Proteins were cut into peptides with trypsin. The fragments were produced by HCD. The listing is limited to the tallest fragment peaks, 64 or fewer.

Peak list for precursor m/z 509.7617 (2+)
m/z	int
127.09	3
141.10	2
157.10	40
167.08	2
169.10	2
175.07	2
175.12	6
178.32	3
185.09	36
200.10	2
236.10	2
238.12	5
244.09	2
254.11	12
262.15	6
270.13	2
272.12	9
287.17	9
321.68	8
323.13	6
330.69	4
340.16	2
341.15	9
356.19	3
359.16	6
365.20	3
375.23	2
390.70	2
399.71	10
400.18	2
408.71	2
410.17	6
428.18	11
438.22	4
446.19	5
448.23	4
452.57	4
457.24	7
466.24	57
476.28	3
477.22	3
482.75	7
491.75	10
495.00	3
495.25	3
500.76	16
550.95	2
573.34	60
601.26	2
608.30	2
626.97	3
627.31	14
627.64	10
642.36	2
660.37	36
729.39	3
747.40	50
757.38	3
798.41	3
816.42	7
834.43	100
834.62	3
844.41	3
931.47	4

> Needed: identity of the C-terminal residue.
Arginine [R].

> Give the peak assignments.
157.10 a2; 167.08 b2-H2O; 175.07 SS internal; 175.12 y1; 185.09 b2; 254.11 b3-H2O; 262.15 y2; 272.12 b3; 287.17 y5++; 321.68 y6-H2O++; 330.69 y6++; 341.15 b4-H2O; 359.16 b4; 365.20 y7-H2O++; 375.23 y3; 408.71 y8-H2O++; 428.18 b5-H2O; 446.19 b5; 457.24 y9-H2O++; 466.24 y9++; 476.28 y4; 500.76 prec-H2O++; 573.34 y5; 642.36 y6-H2O; 660.37 y6; 729.39 y7-H2O; 747.40 y7; 816.42 y8-H2O; 834.43 y8; 844.41 b9

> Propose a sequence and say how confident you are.
- SPSSSPTISR (confidence 99%)

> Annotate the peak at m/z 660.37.
The peak at m/z 660.37 is assigned to y6, which represents the last 6 residues (SPTISR), charge 1+.

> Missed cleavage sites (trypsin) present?
There are none.